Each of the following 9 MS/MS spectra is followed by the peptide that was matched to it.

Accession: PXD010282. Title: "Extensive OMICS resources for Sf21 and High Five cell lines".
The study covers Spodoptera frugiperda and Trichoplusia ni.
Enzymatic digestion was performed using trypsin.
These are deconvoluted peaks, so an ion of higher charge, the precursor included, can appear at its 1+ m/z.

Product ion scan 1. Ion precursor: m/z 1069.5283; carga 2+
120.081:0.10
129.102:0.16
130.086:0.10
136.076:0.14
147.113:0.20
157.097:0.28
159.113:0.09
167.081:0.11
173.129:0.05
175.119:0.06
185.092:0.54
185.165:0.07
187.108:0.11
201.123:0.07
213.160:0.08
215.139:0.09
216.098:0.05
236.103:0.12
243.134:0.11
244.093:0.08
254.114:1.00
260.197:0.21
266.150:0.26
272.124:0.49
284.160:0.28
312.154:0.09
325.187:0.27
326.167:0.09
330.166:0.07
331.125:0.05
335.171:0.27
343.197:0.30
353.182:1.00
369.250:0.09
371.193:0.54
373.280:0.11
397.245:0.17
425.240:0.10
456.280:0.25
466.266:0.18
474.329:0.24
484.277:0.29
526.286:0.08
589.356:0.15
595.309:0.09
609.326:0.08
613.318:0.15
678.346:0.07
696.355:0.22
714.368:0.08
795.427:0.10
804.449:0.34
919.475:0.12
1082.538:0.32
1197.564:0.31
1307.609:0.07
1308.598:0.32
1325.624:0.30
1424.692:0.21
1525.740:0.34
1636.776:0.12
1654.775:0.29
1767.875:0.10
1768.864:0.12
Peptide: SPSVIETVQDYDSQDTLLK
ID confidence: 99%
Backbone bonds with an ion: 16 of 18 | Precursor neutral mass: 2137.042 Da
Ion assignments:
  129.102 y(1)-H2O
  130.086 y(1)-NH3
  136.076 imm. Y
  147.113 y(1)
  157.097 a(2)
  159.113 int. SV-CO
  167.081 b(2)-H2O
  173.129 int. TV-CO
  185.092 b(2)
  185.165 int. VI-CO
  187.108 int. SV
  201.123 int. TV
  213.160 int. VI
  215.139 int. TL
  216.098 int. SQ
  243.134 int. IE
  244.093 int. QD
  254.114 b(3)-H2O
  260.197 y(2)
  266.150 int. PSV-H2O
  272.124 b(3)
  284.160 int. PSV
  312.154 int. ETV-H2O
  330.166 int. ETV
  331.125 int. DSQ
  343.197 a(4)
  353.182 b(4)-H2O
  371.193 b(4)
  373.280 y(3)
  397.245 int. PSVI
  456.280 a(5)
  466.266 b(5)-H2O
  474.329 y(4)
  484.277 b(5)
  526.286 int. PSVIE
  589.356 y(5)
  595.309 b(6)-H2O
  613.318 b(6)
  696.355 b(7)-H2O
  714.368 b(7)
  795.427 b(8)-H2O
  804.449 y(7)
  919.475 y(8)
  1082.538 y(9)
  1197.564 y(10)
  1307.609 y(11)-H2O
  1308.598 y(11)-NH3
  1325.624 y(11)
  1424.692 y(12)
  1525.740 y(13)
  1636.776 y(14)-H2O
  1654.775 y(14)
  1767.875 y(15)
  1768.864 y(15) M+1

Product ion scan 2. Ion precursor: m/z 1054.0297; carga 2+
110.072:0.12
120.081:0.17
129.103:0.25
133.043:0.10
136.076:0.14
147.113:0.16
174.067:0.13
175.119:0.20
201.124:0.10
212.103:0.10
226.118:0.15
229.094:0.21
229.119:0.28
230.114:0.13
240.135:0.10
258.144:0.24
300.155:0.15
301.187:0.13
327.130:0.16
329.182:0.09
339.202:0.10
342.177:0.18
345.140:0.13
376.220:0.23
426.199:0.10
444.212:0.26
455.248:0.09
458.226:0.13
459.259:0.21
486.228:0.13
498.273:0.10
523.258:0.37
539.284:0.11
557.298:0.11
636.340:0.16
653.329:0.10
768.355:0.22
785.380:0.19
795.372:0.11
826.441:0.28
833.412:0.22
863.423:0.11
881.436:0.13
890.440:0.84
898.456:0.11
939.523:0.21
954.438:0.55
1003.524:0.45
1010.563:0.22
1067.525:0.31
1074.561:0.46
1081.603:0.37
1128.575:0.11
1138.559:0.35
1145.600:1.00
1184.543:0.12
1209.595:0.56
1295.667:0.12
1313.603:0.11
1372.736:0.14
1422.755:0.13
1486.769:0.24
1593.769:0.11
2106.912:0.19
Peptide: LDATGVNNIAALGNM[Oxidation]IM[Oxidation]TQK
ID confidence: 99%
Backbone bonds with an ion: 13 of 19 | Precursor neutral mass: 2106.045 Da
Ion assignments:
  129.103 y(1)-H2O
  147.113 y(1)
  201.124 a(2)
  212.103 int. ATG-H2O
  229.119 b(2)
  230.114 int. ATG
  258.144 y(2)-NH3
  300.155 b(3)
  329.182 int. ATGV
  342.177 int. NNI
  345.140 int. DATG
  376.220 y(3)
  458.226 b(5)
  459.259 y(4)-CH4SO
  523.258 y(4)
  539.284 b(6)-H2O
  557.298 b(6)
  636.340 y(5)
  653.329 b(7)-H2O
  768.355 b(8)-NH3
  785.380 b(8)
  833.412 y(7)-CH4SO
  881.436 b(9)-NH3
  890.440 y(8)-CH4SO
  898.456 b(9)
  954.438 y(8)
  1003.524 y(9)-CH4SO
  1067.525 y(9)
  1074.561 y(10)-CH4SO
  1138.559 y(10)
  1145.600 y(11)-CH4SO
  1209.595 y(11)
  1372.736 y(13)-CH4SO
  1486.769 y(14)-CH4SO

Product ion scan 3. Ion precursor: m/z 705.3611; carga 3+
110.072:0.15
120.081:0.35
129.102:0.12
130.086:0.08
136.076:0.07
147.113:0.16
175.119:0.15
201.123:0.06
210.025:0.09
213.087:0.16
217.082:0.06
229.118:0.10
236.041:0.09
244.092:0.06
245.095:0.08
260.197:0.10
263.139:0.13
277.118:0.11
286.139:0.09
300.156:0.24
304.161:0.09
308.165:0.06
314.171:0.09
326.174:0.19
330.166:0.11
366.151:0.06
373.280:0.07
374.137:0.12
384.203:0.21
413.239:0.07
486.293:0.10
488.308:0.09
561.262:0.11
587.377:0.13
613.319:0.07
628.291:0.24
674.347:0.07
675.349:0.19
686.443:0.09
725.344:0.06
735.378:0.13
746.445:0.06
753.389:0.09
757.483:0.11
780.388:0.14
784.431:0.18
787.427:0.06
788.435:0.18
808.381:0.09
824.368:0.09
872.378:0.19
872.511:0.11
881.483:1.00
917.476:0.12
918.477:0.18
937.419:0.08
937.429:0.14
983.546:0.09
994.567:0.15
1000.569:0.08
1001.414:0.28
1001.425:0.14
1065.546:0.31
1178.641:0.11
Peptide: FVHPM[Oxidation]PM[Oxidation]ELQDAVVDLLK
ID confidence: 99%
Backbone bonds with an ion: 14 of 17 | Precursor neutral mass: 2113.061 Da
Ion assignments:
  110.072 imm. H
  120.081 imm. F
  129.102 y(1)-H2O
  130.086 y(1)-NH3
  147.113 y(1)
  260.197 y(2)
  286.139 int. DAV
  314.171 int. VVD
  373.280 y(3)
  374.137 int. PM[Oxidation]E
  384.203 b(3)
  488.308 y(4)
  587.377 y(5)
  628.291 b(5)
  686.443 y(6)
  725.344 b(6)
  735.378 y(13)-NH3++
  757.483 y(7)
  808.381 b(7)-CH4SO
  872.378 b(7)
  872.511 y(8)
  937.419 b(8)-CH4SO
  983.546 y(9)-NH3
  1000.569 y(9)
  1001.425 b(8)

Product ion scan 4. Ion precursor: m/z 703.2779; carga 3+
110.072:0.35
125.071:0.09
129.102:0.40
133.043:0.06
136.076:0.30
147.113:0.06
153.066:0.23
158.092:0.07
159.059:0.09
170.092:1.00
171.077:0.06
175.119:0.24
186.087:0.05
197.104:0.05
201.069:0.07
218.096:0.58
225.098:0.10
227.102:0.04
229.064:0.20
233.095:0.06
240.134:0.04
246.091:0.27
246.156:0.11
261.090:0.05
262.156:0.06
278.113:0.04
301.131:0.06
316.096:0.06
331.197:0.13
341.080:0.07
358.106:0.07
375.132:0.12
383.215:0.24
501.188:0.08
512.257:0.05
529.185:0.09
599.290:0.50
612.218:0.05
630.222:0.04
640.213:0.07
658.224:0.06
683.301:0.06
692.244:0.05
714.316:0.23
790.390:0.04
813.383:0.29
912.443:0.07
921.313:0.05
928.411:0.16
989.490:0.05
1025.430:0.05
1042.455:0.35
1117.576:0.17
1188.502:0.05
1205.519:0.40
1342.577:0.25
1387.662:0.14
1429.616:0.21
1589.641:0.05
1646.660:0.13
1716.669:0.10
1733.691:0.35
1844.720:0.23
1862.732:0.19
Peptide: NMESGC[Carbamidomethyl]SHYNDVDSEHAR
ID confidence: 99%
Backbone bonds with an ion: 16 of 17 | Precursor neutral mass: 2106.812 Da
Ion assignments:
  110.072 imm. H
  133.043 imm. C(cam)
  136.076 imm. Y
  158.092 y(1)-NH3
  175.119 y(1)
  197.104 int. SH-CO
  218.096 a(2)
  225.098 int. SH
  229.064 b(2)-NH3
  233.095 int. ME-CO
  246.091 b(2)
  246.156 y(2)
  261.090 int. ME
  278.113 int. YN
  301.131 int. HY
  358.106 b(3)-NH3
  375.132 b(3)
  383.215 y(3)
  512.257 y(4)
  599.290 y(5)
  714.316 y(6)
  813.383 y(7)
  928.411 y(8)
  1025.430 y(9)-NH3
  1042.455 y(9)
  1188.502 y(10)-NH3
  1205.519 y(10)
  1342.577 y(11)
  1429.616 y(12)
  1589.641 y(13)
  1646.660 y(14)
  1716.669 y(15)-NH3
  1733.691 y(15)

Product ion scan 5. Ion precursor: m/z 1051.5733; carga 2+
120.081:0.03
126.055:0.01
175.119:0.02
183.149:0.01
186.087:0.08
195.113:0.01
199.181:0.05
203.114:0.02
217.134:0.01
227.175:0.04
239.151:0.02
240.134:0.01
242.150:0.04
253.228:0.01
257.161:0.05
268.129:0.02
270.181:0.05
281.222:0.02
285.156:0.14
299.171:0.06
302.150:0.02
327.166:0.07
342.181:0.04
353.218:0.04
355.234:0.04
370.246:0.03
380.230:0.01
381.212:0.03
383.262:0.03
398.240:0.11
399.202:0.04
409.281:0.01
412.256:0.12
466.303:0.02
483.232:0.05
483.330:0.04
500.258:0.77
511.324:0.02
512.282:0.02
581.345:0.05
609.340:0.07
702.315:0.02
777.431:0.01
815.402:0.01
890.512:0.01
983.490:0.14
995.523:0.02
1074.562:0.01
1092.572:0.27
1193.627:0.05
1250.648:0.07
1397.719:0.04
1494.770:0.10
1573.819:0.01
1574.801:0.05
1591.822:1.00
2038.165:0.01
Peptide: IIQGVPPFGPLPALSDPNNR
ID confidence: 99%
Backbone bonds with an ion: 13 of 19 | Precursor neutral mass: 2101.132 Da
Ion assignments:
  120.081 imm. F
  175.119 y(1)
  186.087 int. QG
  195.113 int. PP
  199.181 a(2)
  227.175 b(2)
  242.150 int. IQ
  285.156 int. QGV
  299.171 int. IQG
  302.150 int. PFG
  342.181 int. PPF
  355.234 b(3)
  398.240 int. IQGV
  399.202 int. PPFG
  412.256 b(4)
  483.232 y(4)-NH3
  483.330 a(5)
  500.258 y(4)
  511.324 b(5)
  512.282 int. PFGPL
  609.340 int. PPFGPL
  702.315 y(6)
  815.402 y(7)
  983.490 y(9)
  1193.627 y(11)
  1250.648 y(12)
  1397.719 y(13)
  1494.770 y(14)
  1573.819 y(15)-H2O
  1574.801 y(15)-NH3
  1591.822 y(15)

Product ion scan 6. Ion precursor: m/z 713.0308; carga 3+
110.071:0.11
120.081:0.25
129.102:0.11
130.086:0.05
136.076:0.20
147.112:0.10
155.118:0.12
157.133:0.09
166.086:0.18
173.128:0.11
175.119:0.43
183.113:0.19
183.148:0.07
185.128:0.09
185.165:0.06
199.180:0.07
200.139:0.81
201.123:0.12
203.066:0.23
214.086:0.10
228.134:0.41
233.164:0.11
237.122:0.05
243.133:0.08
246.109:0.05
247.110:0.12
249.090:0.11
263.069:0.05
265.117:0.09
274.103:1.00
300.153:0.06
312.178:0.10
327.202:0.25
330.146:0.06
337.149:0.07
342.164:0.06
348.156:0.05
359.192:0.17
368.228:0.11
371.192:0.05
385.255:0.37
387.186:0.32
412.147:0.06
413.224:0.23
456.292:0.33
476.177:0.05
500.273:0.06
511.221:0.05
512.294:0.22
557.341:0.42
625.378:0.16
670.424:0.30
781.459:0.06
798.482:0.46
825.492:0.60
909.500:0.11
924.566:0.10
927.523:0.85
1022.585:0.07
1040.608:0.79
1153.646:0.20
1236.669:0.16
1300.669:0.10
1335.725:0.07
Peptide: NLVM[Oxidation]TYVM[Oxidation]DNVLSLVTHR
ID confidence: 99%
Backbone bonds with an ion: 10 of 17 | Precursor neutral mass: 2136.071 Da
Ion assignments:
  110.071 imm. H
  136.076 imm. Y
  175.119 y(1)
  200.139 a(2)
  228.134 b(2)
  312.178 y(2)
  327.202 b(3)
  330.146 int. VM[Oxidation]T-H2O
  348.156 int. VM[Oxidation]T
  412.147 int. M[Oxidation]TY
  413.224 y(3)
  476.177 int. VM[Oxidation]DN
  511.221 int. VM[Oxidation]TY
  512.294 y(4)
  625.378 y(5)
  825.492 y(7)
  924.566 y(8)
  1236.669 y(11)-CH4SO
  1300.669 y(11)
  1335.725 y(12)-CH4SO

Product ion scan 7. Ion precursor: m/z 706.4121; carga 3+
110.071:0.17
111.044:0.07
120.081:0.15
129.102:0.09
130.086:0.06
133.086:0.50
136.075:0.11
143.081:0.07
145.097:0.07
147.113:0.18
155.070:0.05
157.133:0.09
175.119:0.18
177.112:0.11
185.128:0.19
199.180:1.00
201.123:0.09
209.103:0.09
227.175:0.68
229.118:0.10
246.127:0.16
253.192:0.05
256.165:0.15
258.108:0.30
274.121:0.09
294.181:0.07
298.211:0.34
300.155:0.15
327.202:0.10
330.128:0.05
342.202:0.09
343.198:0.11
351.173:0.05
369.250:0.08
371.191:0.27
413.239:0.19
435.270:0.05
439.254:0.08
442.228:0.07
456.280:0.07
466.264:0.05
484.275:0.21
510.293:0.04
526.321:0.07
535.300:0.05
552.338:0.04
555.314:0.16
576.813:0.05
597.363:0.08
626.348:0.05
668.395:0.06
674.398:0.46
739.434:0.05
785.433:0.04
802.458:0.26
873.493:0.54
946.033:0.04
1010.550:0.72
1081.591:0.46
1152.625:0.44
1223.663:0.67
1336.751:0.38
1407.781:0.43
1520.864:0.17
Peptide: LLAADLLALAAAHAQPAAFLR
ID confidence: 99%
Backbone bonds with an ion: 16 of 20 | Precursor neutral mass: 2116.214 Da
Ion assignments:
  110.071 imm. H
  120.081 imm. F
  143.081 int. AA
  157.133 int. LA-CO
  175.119 y(1)
  185.128 int. LA
  199.180 a(2)
  201.123 int. DL-CO
  209.103 int. AH
  227.175 b(2)
  229.118 int. DL
  256.165 int. LAA
  258.108 int. AAD
  298.211 b(3)
  300.155 int. ADL
  327.202 int. ALAA
  342.202 int. DLL
  351.173 int. AAAH
  369.250 b(4)
  371.191 int. LAAD
  413.239 int. ADLL
  435.270 y(3)
  456.280 a(5)
  466.264 b(5)-H2O
  484.275 b(5)
  576.813 y(11)++
  597.363 b(6)
  674.398 y(6)
  785.433 y(7)-NH3
  802.458 y(7)
  873.493 y(8)
  946.033 y(19)++
  1010.550 y(9)
  1081.591 y(10)
  1152.625 y(11)
  1223.663 y(12)
  1336.751 y(13)
  1407.781 y(14)
  1520.864 y(15)

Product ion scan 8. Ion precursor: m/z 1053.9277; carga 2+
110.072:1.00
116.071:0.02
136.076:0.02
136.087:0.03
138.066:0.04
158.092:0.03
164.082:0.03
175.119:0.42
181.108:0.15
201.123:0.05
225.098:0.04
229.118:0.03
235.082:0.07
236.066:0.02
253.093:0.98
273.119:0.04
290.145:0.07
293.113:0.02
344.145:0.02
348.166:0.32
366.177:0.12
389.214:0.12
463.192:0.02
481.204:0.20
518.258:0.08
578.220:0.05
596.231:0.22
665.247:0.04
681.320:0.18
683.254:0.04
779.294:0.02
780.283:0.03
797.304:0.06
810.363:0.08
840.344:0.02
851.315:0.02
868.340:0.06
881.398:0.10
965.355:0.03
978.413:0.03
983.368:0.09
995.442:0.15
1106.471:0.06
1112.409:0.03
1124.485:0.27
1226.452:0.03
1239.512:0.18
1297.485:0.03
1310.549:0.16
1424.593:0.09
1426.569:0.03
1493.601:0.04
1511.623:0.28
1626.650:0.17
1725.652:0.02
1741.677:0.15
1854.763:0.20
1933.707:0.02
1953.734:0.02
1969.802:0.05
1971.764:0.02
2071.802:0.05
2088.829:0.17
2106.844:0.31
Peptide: HDLDDSNADENAEYEVDR
ID confidence: 99%
Backbone bonds with an ion: 17 of 17 | Precursor neutral mass: 2105.841 Da
Ion assignments:
  110.072 imm. H
  136.076 imm. Y
  158.092 y(1)-NH3
  175.119 y(1)
  201.123 int. DL-CO
  225.098 a(2)
  229.118 int. DL
  235.082 b(2)-H2O
  253.093 b(2)
  273.119 y(2)-NH3
  290.145 y(2)
  293.113 int. EY
  344.145 int. DLD
  348.166 b(3)-H2O
  366.177 b(3)
  389.214 y(3)
  463.192 b(4)-H2O
  481.204 b(4)
  518.258 y(4)
  578.220 b(5)-H2O
  596.231 b(5)
  665.247 b(6)-H2O
  681.320 y(5)
  779.294 b(7)-H2O
  780.283 b(7)-NH3
  797.304 b(7)
  810.363 y(6)
  840.344 a(8)
  851.315 b(8)-NH3
  868.340 b(8)
  881.398 y(7)
  965.355 b(9)-H2O
  978.413 y(8)-NH3
  983.368 b(9)
  995.442 y(8)
  1106.471 y(9)-H2O
  1112.409 b(10)
  1124.485 y(9)
  1226.452 b(11)
  1239.512 y(10)
  1297.485 b(12)
  1310.549 y(11)
  1424.593 y(12)
  1493.601 y(13)-H2O
  1511.623 y(13)
  1626.650 y(14)
  1741.677 y(15)
  1854.763 y(16)
  1969.802 y(17)
  2106.844 p

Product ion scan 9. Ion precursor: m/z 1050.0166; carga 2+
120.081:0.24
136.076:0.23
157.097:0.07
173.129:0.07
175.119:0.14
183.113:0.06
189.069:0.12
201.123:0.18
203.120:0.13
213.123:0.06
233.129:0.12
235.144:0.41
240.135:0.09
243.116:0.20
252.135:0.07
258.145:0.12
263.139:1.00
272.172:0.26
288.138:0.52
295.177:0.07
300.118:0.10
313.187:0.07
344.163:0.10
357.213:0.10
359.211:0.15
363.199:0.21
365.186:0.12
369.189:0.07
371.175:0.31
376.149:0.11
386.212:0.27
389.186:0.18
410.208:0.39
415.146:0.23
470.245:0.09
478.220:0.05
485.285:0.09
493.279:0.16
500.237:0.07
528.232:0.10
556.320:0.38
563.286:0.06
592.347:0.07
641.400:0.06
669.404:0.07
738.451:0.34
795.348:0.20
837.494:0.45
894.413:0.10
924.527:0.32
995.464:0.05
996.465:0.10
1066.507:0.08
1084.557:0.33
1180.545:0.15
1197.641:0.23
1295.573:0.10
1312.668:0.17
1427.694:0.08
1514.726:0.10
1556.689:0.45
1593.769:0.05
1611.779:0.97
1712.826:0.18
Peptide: VGMVTPSDDLC[Carbamidomethyl]SPAIAVNPR
ID confidence: 99%
Backbone bonds with an ion: 17 of 19 | Precursor neutral mass: 2098.019 Da
Ion assignments:
  157.097 b(2)
  173.129 int. VT-CO
  175.119 y(1)
  183.113 int. VT-H2O
  189.069 int. GM
  201.123 int. VT
  272.172 y(2)
  288.138 b(3)
  300.118 int. PSD
  386.212 y(3)
  389.186 int. GMVT
  415.146 int. PSDD
  470.245 b(5)-H2O
  485.285 y(4)
  528.232 int. PSDDL
  556.320 y(5)
  669.404 y(6)
  837.494 y(8)
  924.527 y(9)
  1084.557 y(10)
  1197.641 y(11)
  1312.668 y(12)
  1427.694 y(13)
  1514.726 y(14)
  1593.769 y(15)-H2O
  1611.779 y(15)
  1712.826 y(16)